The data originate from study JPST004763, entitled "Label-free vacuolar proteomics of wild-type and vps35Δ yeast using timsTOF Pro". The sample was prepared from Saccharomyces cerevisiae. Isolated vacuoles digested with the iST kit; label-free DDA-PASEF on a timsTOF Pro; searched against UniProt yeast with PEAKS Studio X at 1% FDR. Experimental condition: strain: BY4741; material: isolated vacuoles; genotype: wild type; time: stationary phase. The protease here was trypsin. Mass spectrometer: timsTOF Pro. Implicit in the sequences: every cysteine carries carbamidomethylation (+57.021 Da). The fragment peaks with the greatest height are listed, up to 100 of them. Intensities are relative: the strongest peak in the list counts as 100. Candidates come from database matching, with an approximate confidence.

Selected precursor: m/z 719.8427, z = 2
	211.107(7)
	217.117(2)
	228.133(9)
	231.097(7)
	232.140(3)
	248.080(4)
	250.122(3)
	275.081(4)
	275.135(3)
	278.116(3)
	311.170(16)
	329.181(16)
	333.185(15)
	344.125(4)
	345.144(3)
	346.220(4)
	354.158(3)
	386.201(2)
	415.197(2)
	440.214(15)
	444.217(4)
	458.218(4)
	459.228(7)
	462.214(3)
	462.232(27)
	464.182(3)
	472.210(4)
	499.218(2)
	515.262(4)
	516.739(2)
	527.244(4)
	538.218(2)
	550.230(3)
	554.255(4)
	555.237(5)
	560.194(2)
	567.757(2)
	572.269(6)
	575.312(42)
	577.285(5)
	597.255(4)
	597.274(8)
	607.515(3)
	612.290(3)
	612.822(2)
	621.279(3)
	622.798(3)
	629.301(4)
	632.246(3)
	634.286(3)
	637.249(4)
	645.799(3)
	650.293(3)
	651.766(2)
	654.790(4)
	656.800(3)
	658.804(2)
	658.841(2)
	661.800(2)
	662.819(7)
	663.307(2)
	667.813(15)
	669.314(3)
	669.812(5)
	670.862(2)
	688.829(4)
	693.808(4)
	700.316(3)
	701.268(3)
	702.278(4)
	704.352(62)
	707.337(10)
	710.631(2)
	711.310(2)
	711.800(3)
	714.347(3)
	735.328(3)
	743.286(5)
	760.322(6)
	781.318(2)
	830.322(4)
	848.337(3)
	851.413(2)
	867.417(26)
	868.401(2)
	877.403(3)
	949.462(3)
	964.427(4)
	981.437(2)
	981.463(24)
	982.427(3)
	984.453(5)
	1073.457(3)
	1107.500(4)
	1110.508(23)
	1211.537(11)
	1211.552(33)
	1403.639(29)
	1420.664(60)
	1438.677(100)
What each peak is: y(2) +GR = 232.14, y(3) +T = 333.19, y(4) +E = 462.23, y(5) +I = 575.31, y(6) +E = 704.35, y(7) +Y = 867.42, y(8) +N = 981.46, y(9) +E = 1110.51, y(10) +T = 1211.55, y(11)^2 +L = 662.82, b(2) +NL = 228.13, b(3) +T = 329.18, b(4) +E = 458.22, b(5) +N = 572.27, b(6) +Y = 735.33, y(4)-H2O = 444.22, y(8)-NH3 = 964.43, y(10)-H2O^2 = 597.27, b(2)-NH3 = 211.11, b(3)-H2O = 311.17, b(4)-H2O = 440.21, b(5)-H2O = 554.26, b(5)-NH3 = 555.24, a(6) = 707.34, p = 1438.68, int. TE = 231.10
Peptide candidates:
- NLTENYEIETGR: near certain
Molecular formula: C60H95N17O24 | Mass error: -1.9 ppm | Share of listed intensity explained: 59% | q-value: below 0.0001 | Protein's organism: Saccharomyces cerevisiae